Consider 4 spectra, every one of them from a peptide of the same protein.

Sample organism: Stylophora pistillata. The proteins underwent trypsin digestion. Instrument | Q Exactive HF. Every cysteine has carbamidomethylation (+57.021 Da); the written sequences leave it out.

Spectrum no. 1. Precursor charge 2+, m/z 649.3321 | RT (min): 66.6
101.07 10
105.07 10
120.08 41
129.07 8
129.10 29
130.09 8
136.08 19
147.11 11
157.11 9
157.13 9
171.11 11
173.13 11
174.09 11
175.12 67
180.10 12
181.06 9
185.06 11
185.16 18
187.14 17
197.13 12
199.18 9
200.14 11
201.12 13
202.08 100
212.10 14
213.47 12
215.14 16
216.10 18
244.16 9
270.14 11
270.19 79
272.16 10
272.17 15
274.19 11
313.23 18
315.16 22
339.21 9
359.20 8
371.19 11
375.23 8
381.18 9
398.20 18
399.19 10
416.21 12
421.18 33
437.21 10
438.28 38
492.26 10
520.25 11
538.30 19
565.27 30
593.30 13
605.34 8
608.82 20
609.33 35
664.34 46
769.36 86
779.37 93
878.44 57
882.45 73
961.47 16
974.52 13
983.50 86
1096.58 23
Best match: SNLTLCAYTVR
Assignment confidence: near certain, 99%
Not ruled out: none close
Peak assignments: [(202.08, "b2+"), (983.50, "y8+"), (769.36, "y6+"), (882.45, "y7+"), (175.12, "y1+"), (609.33, "y5+"), (1096.58, "y9+"), (315.16, "b3+"), (538.30, "y4+"), (136.08, "immonium Y"), (398.20, "b4-H2O+"), (187.14, "internal-LT-CO"), (215.14, "internal-LT"), (201.12, "internal-TV"), (416.21, "b4+"), (197.13, "internal-LT-H2O"), (174.09, "a2+"), (185.06, "b2-NH3+"), (274.19, "y2+"), (173.13, "internal-TV-CO"), (492.26, "y8++"), (399.19, "b4-NH3+"), (157.11, "y1-H2O+"), (375.23, "y3+")]

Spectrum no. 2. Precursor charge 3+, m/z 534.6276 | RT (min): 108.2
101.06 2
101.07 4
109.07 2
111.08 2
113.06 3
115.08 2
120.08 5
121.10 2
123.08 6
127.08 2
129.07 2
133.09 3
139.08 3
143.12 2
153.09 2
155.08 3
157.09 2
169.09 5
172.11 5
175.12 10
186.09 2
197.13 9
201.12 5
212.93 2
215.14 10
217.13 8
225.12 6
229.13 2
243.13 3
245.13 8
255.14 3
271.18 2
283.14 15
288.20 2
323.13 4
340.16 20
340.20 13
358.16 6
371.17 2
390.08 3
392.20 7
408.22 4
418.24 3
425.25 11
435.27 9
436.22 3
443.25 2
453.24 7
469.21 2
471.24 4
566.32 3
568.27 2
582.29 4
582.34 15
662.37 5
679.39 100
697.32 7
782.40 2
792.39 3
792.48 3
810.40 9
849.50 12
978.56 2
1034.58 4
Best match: EIDIPGQGLPFFLR
Assignment confidence: near certain, 99%
Not ruled out: none close
Peak assignments: [(679.39, "y5+"), (340.16, "internal-PGQG"), (283.14, "internal-PGQ"), (582.34, "y4+"), (340.20, "y5++"), (849.50, "y7+"), (175.12, "y1+"), (215.14, "a2+"), (435.27, "y3+"), (810.40, "b8+"), (245.13, "internal-PF"), (217.13, "internal-PF-CO"), (392.20, "internal-PFF"), (358.16, "b3+"), (225.12, "b2-H2O+"), (120.08, "immonium F"), (662.37, "y5-NH3+"), (471.24, "b4+"), (1034.58, "y9+"), (101.07, "immonium Q"), (566.32, "y10++"), (155.08, "internal-PG"), (792.39, "b8-H2O+"), (418.24, "y3-NH3+"), (792.48, "y6+"), (243.13, "b2+"), (782.40, "a8+"), (443.25, "a4+"), (186.09, "internal-GQ"), (271.18, "y2-NH3+"), (288.20, "y2+")]

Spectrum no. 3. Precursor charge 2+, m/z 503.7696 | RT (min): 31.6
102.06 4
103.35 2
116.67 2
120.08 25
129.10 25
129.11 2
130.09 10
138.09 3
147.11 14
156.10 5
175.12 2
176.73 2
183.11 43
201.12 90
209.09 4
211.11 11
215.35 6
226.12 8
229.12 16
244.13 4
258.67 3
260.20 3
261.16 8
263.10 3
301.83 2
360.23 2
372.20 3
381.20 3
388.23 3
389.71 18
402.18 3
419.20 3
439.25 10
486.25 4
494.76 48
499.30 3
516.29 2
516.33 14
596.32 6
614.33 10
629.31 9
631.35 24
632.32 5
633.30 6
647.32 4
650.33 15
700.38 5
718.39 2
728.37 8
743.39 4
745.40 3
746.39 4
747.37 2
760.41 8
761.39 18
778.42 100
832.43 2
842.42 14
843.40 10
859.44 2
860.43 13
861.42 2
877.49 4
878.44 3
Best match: EVFDRVNK
Assignment confidence: near certain, 99%
Not ruled out: none close
Peak assignments: [(778.42, "y6+"), (201.12, "a2+"), (494.76, "prec-H2O++"), (129.10, "y1-H2O+"), (120.08, "immonium F"), (631.35, "y5+"), (389.71, "y6++"), (761.39, "y6-NH3+"), (229.12, "b2+"), (516.33, "y4+"), (842.42, "b7-H2O+"), (147.11, "y1+"), (860.43, "b7+"), (211.11, "b2-H2O+"), (843.40, "b7-NH3+"), (130.09, "y1-NH3+"), (439.25, "y7++"), (614.33, "y5-NH3+"), (629.31, "b5-H2O+"), (261.16, "y2+"), (728.37, "b6-H2O+"), (760.41, "y6-H2O+"), (647.32, "b5+"), (877.49, "y7+"), (102.06, "a1+"), (746.39, "b6+"), (244.13, "y2-NH3+"), (419.20, "internal-FDR"), (263.10, "internal-FD"), (258.67, "y4++"), (499.30, "y4-NH3+"), (381.20, "y6-NH3++"), (832.43, "a7+"), (718.39, "a6+"), (360.23, "y3+")]

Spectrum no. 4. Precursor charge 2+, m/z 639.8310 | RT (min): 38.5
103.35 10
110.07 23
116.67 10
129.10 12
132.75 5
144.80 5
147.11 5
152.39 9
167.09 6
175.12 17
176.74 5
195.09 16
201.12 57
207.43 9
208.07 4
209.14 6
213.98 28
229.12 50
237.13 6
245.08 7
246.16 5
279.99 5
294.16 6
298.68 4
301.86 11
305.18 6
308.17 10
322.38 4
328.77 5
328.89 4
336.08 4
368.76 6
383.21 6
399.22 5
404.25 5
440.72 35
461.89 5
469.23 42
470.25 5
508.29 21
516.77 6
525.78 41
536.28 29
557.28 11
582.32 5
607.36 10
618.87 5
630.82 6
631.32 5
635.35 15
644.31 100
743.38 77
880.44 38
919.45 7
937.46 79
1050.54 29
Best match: DILGHVSSSHAR
Assignment confidence: near certain, 99%
Not ruled out: none close
Peak assignments: [(644.31, "y6+"), (937.46, "y9+"), (743.38, "y7+"), (201.12, "a2+"), (229.12, "b2+"), (469.23, "y9++"), (525.78, "y10++"), (880.44, "y8+"), (440.72, "y8++"), (536.28, "b5+"), (1050.54, "y10+"), (110.07, "immonium H"), (508.29, "a5+"), (175.12, "y1+"), (195.09, "internal-GH"), (635.35, "b6+"), (557.28, "y5+"), (308.17, "internal-LGH"), (607.36, "a6+"), (919.45, "y9-H2O+"), (516.77, "y10-H2O++"), (630.82, "prec-H2O++"), (294.16, "internal-GHV"), (209.14, "internal-HV-CO"), (167.09, "internal-GH-CO"), (237.13, "internal-HV"), (383.21, "y3+"), (470.25, "y4+"), (246.16, "y2+"), (582.32, "y11++"), (399.22, "b4+"), (631.32, "prec-NH3++")]

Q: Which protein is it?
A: Mucin-4 (MUC4, A0A2B4RR96).